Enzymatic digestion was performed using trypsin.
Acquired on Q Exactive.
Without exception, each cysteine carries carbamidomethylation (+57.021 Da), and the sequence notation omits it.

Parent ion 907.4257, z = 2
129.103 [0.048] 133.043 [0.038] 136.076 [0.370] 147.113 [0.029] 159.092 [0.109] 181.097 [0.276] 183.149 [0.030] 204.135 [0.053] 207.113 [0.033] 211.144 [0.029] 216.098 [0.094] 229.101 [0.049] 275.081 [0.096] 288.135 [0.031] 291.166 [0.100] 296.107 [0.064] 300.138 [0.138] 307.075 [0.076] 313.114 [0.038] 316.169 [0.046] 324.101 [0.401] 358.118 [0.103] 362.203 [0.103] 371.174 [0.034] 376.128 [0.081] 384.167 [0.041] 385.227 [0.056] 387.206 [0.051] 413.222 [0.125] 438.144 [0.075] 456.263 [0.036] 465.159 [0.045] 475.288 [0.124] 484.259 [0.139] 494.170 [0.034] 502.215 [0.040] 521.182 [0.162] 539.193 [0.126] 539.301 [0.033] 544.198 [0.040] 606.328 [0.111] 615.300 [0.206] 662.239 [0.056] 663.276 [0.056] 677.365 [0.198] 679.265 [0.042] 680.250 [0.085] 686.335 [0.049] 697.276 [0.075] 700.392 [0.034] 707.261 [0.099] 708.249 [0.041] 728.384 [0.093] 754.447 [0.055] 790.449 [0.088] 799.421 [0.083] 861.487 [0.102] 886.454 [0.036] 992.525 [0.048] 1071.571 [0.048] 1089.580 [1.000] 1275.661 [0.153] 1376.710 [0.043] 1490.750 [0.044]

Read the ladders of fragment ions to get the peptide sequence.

The uncharged mass of the precursor at m/z 907.4257 (2+) is 1812.837 Da.

y series read C-terminus first; origin at water plus a proton (19.018):
y1 147.113: +128.095 = K
y2 204.135: +57.022 = G
y3 291.166: +87.031 = S
y4 362.203: +71.037 = A
y5 475.288: +113.085 = L/I
y6 606.328: +131.040 = M
y7 677.365: +71.037 = A
y8 790.449: +113.084 = L/I
y9 861.487: +71.038 = A
y10 992.525: +131.038 = M
y11 1089.580: +97.055 = P
y12 1275.661: +186.081 = W
y13 1376.710: +101.049 = T
y14 1490.750: +114.040 = N
Gap between the last y ion and the whole peptide (MH+): 323.09 = tentatively C(+57.02) + Y, order unknown

The b ions, taken from the N-terminus, build up from a proton (1.007):
b2 324.101: +323.094 = tentatively C(+57.02) + Y, order unknown
b3 438.144: +114.043 = N
b4 539.193: +101.049 = T

The steps fix <gap 323.094>NTWPMALAMLASGK, where a mass stands for residues that they leave open. I and L are not distinguished.

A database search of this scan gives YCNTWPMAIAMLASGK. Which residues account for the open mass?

323.094: YC(+57.02), 323.094 by calculation
Peptide mass: 1812.836 Da (calculated).

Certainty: confident
Peak identities:
| m/z | ion |
|---|---|
| 147.113 | y1 |
| 204.135 | y2 |
| 291.166 | y3 |
| 362.203 | y4 |
| 475.288 | y5 |
| 606.328 | y6 |
| 677.365 | y7 |
| 790.449 | y8 |
| 861.487 | y9 |
| 992.525 | y10 |
| 1089.580 | y11 |
| 1275.661 | y12 |
| 1376.710 | y13 |
| 1490.750 | y14 |
| 324.101 | b2 |
| 438.144 | b3 |
| 539.193 | b4 |
| 129.103 | y1-H2O |
| 1071.571 | y11-H2O |
| 521.182 | b4-H2O |
| 707.261 | b5-H2O |
| 708.249 | b5-NH3 |
| 296.107 | a2 |
| 216.098 | int. NT |
| 229.101 | int. PM |
| 275.081 | int. CN |
| 288.135 | int. TW |
| 300.138 | int. PMA |
| 316.169 | int. MAI |
| 358.118 | int. CNT-H2O |
| 376.128 | int. CNT |
| 387.206 | int. MAIA |
| 413.222 | int. PMAI |
| 484.259 | int. PMAIA |
| 615.300 | int. PMAIAM |
| 133.043 | Imm-C(cam) |
| 136.076 | Imm-Y |
| 159.092 | Imm-W |